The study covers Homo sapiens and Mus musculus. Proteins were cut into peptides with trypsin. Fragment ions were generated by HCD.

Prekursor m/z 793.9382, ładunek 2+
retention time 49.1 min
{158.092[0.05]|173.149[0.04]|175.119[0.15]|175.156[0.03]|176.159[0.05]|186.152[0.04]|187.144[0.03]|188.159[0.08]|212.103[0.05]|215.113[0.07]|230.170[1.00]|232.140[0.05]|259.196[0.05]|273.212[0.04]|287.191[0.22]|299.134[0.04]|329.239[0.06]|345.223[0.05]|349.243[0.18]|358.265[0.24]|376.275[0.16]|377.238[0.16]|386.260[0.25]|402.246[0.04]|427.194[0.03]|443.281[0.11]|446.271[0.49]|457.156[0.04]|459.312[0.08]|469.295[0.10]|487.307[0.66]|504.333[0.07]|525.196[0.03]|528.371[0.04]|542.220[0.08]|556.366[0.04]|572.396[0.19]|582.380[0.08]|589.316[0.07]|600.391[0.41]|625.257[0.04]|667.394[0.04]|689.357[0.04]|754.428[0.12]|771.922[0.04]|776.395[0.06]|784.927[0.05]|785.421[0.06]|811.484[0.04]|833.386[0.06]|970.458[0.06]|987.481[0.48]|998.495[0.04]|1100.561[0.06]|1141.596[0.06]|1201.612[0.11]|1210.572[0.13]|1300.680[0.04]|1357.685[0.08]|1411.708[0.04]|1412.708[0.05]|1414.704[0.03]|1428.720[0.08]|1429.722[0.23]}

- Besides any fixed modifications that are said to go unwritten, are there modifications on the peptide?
  Yes, namely a TMT 6/10/11-plex tag on the N-terminus.

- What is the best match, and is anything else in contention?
  [+229.1629]-GVTIPNSGADTLGR (confident)

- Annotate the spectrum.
  y1-NH3 at 158.09; y1 at 175.12; internal PN at 212.10; y2-NH3 at 215.11; tag ion at 230.17; y2 at 232.14; a1 at 259.20; b1 at 287.19; internal PNS at 299.13; y3 at 345.22; a2 at 358.27; b2 at 386.26; internal PNSGA at 427.19; y4 at 446.27; a3 at 459.31; b3-H2O at 469.30; b3 at 487.31; internal PNSGAD at 542.22; a4 at 572.40; b4-H2O at 582.38; b4 at 600.39; y7 at 689.36; y8 at 776.40; p-H2O²⁺ at 784.93; p-NH3²⁺ at 785.42; b6 at 811.48; y10-NH3 at 970.46; y10 at 987.48; y11 at 1100.56; b10 at 1141.60; y12 at 1201.61; y13 at 1300.68
Looks chimeric with: [+229.1629]-FPDEDSYQK[+229.1629]/2 at m/z 793.91, with y1 at 376.28; y2 at 504.33; b3 at 589.32; y3 at 667.39; y4 at 754.43; b5 at 833.39; y6 at 998.50; y8 at 1210.57